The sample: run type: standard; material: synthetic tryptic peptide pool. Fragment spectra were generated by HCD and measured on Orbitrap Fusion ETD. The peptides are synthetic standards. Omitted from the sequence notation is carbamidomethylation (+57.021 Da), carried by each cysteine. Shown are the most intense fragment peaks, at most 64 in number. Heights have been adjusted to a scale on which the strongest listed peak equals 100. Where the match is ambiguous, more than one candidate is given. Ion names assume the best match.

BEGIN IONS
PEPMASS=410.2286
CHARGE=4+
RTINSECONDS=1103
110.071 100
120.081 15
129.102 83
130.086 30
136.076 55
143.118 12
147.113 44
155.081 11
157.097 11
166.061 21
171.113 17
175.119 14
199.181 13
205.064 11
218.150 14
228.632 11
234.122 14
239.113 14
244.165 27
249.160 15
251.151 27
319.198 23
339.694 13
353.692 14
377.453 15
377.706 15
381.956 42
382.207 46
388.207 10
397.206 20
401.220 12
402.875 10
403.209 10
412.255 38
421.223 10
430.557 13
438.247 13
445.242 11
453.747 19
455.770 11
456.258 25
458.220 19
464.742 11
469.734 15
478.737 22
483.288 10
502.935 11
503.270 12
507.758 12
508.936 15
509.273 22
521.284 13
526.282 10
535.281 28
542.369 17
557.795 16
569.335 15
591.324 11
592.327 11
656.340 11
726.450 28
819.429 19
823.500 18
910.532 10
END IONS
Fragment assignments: 110.071 (H immonium) | 129.102 (y1-H2O) | 130.086 (y1-NH3) | 136.076 (Y immonium) | 147.113 (y1) | 218.150 (y2) | 228.632 (y4++) | 251.151 (b2) | 319.198 (y3) | 353.692 (b6++) | 381.956 (y13++++) | 382.207 (y13++++ iso1) | 438.247 (y4-H2O) | 445.242 (b8-NH3++) | 453.747 (b8++) | 456.258 (y4) | 508.936 (y13+++) | 509.273 (y13+++ iso1) | 526.282 (b9-H2O++) | 535.281 (b9++) | 569.335 (y5)
Match: IHQRNGLSYLHTAK
Posterior probability: 0.99
Calculated monoisotopic mass: 1636.8798 Da
Matched intensity: 50%
Backbone bonds with an ion: 9 of 13
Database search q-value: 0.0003
Neutral mass: 1636.885 Da
Residues the ladder does not order: Q3-G6, L7-S8